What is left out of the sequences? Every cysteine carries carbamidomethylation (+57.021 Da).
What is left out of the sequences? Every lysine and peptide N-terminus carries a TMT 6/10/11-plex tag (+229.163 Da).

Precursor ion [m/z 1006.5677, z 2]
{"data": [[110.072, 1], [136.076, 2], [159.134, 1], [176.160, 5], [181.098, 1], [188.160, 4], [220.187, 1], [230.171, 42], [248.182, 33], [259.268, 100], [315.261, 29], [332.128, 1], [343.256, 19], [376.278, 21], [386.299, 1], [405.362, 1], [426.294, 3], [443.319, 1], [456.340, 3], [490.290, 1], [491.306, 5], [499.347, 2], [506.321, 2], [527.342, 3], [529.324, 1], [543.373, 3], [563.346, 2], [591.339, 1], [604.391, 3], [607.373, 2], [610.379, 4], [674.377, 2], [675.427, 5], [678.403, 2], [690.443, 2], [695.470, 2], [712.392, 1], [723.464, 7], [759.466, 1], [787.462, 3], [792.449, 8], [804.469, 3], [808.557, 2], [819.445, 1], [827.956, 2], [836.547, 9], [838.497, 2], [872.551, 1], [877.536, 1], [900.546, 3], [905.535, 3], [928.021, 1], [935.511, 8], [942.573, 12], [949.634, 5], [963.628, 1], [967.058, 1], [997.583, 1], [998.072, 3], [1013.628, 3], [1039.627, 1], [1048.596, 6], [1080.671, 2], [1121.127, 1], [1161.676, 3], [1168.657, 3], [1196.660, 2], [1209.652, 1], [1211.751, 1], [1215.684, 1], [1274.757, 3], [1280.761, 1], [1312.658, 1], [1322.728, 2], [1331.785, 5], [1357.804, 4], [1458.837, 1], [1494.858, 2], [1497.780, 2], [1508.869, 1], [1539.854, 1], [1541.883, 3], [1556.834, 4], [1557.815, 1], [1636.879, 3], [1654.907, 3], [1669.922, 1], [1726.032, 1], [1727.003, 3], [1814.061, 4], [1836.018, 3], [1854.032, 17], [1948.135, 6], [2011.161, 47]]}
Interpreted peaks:
mz,ion
376.278,y1 +K
491.306,y2 +D
604.391,y3 +L
675.427,y4 +A
804.469,y5 +E
935.511,y6 +M
1048.596,y7 +I
1161.676,y8 +L
1274.757,y9 +L
343.256,b1 +I
490.290,b2 +M[+15.9949]
591.339,b3 +T
1357.804,y10-CH4SO
426.294,b2-CH4SO
527.342,b3-CH4SO
674.377,b4-CH4SO
787.462,b5-CH4SO
900.546,b6-CH4SO
1013.628,b7-CH4SO
315.261,a1
563.346,a3
332.128,int(MEA)
230.171,tag ion
Peptide: IM[+15.9949]TM[+15.9949]LLIMEALDK [0.99]
Formula: C83[13C]8H160N16[15N]2O25S3
Calculated monoisotopic mass: 2011.1173 Da
Precursor mass error: +1.7 ppm
Matched intensity: 32%
From protein: D-alanyl-D-alanine carboxypeptidase DacF (dacF, P38422)
Protein positions: 68-80
Taxon: Bacillus subtilis
Order not fixed by the main ion series: none

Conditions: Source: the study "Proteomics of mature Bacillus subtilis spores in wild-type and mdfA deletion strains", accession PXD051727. The origin of the sample is Bacillus subtilis PY79. Sample details: strain: PY79; material: mature spores; extract: high pH reversed-phase peptide fraction; fraction: 8. For digestion, trypsin was used. Data were collected on Orbitrap Fusion.